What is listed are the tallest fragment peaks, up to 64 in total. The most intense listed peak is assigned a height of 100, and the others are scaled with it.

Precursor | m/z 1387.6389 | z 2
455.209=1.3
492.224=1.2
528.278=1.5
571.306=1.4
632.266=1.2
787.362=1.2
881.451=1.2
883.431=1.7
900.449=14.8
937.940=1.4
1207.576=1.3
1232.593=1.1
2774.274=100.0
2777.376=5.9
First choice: VQEELMGIPSFDTPDFSELFSEEK
Match confidence: 60%
Other contenders: something else - 40%
Neutral mass: 2773.263 Da
What each peak is: y4 at 492.224; b7 at 787.362; b8-NH3 at 883.431; b8 at 900.449; precursor at 2774.274

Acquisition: The sample was prepared from Flavobacterium johnsoniae. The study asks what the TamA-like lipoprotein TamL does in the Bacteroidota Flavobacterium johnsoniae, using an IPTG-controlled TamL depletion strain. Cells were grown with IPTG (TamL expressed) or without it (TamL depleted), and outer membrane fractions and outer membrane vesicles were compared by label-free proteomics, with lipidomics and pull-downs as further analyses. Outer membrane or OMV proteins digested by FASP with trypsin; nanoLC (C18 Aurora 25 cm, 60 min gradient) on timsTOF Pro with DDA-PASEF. Experimental condition: medium: CYE medium. The peptides result from digestion with trypsin. Note that the instrument was timsTOF Pro.